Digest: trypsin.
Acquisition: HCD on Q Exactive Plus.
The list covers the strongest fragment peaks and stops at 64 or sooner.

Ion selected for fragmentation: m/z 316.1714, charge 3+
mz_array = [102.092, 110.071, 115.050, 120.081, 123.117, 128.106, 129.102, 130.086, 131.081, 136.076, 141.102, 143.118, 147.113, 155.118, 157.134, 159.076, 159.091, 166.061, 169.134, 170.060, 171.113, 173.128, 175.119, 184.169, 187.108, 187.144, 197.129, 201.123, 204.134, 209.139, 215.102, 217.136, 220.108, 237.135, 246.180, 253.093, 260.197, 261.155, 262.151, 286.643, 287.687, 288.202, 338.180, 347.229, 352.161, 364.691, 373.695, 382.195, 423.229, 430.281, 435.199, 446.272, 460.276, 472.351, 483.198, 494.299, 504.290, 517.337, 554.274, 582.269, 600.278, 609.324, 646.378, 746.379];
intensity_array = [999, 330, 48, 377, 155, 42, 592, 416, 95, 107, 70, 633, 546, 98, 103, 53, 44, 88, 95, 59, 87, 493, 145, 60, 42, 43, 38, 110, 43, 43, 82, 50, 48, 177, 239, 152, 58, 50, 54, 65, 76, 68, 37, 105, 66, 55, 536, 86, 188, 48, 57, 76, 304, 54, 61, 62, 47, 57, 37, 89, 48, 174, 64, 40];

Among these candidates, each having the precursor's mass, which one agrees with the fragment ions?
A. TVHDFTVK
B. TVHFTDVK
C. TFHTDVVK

Answer: A (TVHDFTVK).

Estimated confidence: 99%
Fragment assignments: 110.071 immonium H, 120.081 immonium F, 129.102 y1-H2O, 130.086 y1-NH3, 147.113 y1, 173.128 a2, 201.123 b2, 209.139 internal-VH-CO, 237.135 internal-VH, 246.180 y2, 253.093 internal-HD, 338.180 b3, 347.229 y3, 352.161 internal-VHD, 364.691 y6-H2O++, 373.695 y6++, 423.229 y7++, 435.199 b4-H2O, 494.299 y4, 582.269 b5-H2O, 600.278 b5, 609.324 y5, 746.379 y6